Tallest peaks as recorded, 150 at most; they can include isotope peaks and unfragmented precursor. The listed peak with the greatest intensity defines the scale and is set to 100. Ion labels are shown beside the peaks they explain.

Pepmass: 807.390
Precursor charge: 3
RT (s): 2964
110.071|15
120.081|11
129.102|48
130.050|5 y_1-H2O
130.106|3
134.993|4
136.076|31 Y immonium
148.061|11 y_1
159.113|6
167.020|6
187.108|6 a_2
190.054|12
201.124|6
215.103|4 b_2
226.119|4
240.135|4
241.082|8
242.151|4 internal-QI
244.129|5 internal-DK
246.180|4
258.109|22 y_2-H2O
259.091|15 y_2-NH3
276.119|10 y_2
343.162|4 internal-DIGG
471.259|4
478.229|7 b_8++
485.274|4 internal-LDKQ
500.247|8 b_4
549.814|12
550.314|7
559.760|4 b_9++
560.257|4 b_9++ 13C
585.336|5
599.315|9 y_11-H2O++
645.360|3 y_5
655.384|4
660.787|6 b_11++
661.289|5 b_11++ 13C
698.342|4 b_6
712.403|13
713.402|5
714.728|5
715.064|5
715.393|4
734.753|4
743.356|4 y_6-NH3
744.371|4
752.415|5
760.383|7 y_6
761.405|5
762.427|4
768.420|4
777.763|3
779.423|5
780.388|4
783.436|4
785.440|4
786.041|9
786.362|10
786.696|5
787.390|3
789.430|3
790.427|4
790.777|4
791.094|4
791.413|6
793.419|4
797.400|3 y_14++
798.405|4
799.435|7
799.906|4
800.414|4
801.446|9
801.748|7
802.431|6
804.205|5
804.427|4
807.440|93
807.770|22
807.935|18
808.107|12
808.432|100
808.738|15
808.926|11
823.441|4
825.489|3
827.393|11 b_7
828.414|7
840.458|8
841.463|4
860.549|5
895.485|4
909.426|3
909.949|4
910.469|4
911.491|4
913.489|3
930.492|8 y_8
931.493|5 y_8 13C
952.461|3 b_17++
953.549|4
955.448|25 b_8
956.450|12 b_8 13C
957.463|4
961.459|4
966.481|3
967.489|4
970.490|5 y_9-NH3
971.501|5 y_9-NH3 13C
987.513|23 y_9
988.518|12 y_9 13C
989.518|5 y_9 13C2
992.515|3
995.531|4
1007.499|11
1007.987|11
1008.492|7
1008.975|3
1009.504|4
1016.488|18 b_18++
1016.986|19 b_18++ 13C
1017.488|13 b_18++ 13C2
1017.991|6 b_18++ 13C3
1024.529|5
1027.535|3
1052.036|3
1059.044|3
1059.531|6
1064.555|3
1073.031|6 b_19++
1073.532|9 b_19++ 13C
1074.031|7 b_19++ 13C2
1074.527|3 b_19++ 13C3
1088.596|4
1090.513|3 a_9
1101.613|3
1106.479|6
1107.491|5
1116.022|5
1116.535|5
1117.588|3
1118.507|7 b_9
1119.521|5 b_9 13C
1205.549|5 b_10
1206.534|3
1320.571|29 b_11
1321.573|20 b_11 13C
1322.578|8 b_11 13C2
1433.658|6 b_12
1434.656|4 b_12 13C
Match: VDERPTEQYSDIGGLDKQIQE
Match probability: 99%
Modifications: none; Theoretical neutral mass: 2419.1503 Da; Intensity explained: 37%; Backbone bonds with an ion: 16 of 20; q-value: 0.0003; Protein match: 26S proteasome regulatory subunit 6A (PSMC3, P17980); Position in protein: 177-197; Neutral mass: 2419.148 Da; Order not shown by the fragments: V1-D2, E3-R4, P5-T6, G14-L15

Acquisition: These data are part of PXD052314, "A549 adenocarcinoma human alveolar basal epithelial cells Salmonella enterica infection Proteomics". The study covers Escherichia coli and Homo sapiens. Conditions of this sample: strain: A549; material: cells. Proteolytic digestion was not part of the sample preparation. Instrument and fragmentation method: Orbitrap Exploris 480, HCD.